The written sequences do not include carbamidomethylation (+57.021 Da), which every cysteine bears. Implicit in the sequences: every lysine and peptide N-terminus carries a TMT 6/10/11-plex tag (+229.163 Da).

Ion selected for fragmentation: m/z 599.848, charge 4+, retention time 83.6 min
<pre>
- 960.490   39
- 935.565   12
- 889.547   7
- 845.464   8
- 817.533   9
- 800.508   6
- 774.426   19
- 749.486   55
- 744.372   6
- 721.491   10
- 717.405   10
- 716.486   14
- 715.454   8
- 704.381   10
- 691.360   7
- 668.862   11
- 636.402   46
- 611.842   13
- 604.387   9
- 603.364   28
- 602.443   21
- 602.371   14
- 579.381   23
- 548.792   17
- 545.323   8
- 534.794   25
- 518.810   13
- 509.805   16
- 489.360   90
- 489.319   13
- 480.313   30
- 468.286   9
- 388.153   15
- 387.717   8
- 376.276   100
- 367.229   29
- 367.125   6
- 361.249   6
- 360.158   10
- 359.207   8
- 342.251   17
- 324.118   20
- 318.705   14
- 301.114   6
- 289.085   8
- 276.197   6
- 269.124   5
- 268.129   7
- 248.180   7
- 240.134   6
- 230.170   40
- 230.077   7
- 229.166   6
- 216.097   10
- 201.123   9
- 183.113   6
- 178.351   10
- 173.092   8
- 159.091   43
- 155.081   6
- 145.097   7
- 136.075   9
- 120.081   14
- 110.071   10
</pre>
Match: HLVGLWTADNATATNLLK
Estimated confidence: confident
Competing matches: nothing close
Mods: only the fixed ones | Monoisotopic mass: 2395.3629 Da | Matched intensity: 63% | Bonds covered: 15 of 17 | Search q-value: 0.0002 | Species: Homo sapiens | Measured neutral mass: 2395.363 Da
Explained peaks: 110.071 immonium H, 145.097 int(TA-CO), 155.081 int(TA-H2O), 159.091 immonium W, 173.092 int(TA), 216.097 int(TN), 230.077 int(DN), 230.170 intact tag, 301.114 int(ADN), 318.705 b4^2, 367.229 b1, 376.276 y1, 468.286 b6^2, 480.313 b2, 489.360 y2, 509.805 b7-H2O^2, 518.810 b7^2, 545.323 b8-H2O^2, 579.381 b3, 602.443 y3, 611.842 b9^2, 636.402 b4, 668.862 b10^2, 704.381 b11^2, 716.486 y4, 721.491 a5, 749.486 b5, 800.508 y5-NH3, 817.533 y5, 935.565 b6

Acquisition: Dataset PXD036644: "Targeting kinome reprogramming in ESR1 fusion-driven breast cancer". Species listed for the study: Homo sapiens and Mus musculus. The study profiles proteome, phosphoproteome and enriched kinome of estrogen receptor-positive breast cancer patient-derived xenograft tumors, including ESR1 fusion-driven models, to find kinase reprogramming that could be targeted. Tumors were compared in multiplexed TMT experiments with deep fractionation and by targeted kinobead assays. Sample details: material: patient-derived xenograft tumor; clinical group: ER-positive breast cancer; fraction: 04. The sample was digested using trypsin. Precursors were fragmented using HCD; instrument: LTQ Orbitrap.